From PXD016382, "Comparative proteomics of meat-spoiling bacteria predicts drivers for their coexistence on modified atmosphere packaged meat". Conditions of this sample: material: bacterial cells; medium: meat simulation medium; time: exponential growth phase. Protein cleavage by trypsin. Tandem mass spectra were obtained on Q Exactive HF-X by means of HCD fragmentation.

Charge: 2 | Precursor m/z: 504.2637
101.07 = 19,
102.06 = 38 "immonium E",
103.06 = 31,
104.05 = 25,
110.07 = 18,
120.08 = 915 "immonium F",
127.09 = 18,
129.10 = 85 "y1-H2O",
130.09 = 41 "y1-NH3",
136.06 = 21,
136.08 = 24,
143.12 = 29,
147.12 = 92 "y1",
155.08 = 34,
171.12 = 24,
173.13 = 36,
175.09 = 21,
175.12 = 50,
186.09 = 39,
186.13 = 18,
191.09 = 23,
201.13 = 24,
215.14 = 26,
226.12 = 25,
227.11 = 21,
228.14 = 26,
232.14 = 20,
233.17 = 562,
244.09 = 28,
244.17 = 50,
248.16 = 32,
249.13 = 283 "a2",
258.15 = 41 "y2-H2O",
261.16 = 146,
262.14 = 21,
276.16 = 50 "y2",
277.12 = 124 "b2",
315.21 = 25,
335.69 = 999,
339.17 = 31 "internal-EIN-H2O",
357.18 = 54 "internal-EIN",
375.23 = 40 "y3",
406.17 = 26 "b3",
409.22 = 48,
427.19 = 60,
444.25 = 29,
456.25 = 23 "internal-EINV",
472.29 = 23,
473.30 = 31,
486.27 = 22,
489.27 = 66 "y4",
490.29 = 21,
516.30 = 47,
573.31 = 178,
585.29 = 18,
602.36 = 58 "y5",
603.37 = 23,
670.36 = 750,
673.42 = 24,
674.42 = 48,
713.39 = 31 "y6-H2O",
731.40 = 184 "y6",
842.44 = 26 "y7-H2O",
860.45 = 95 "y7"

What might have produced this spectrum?
FEEINVEK
Conf.: 0.99

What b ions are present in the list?
b2 and b3.

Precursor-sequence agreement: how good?
Calculated m/z 504.2558 implies an error of +15.6 ppm.

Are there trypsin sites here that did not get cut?
Count: 0.

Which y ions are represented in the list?
y1, y2, y3, y4, y5, y6 and y7.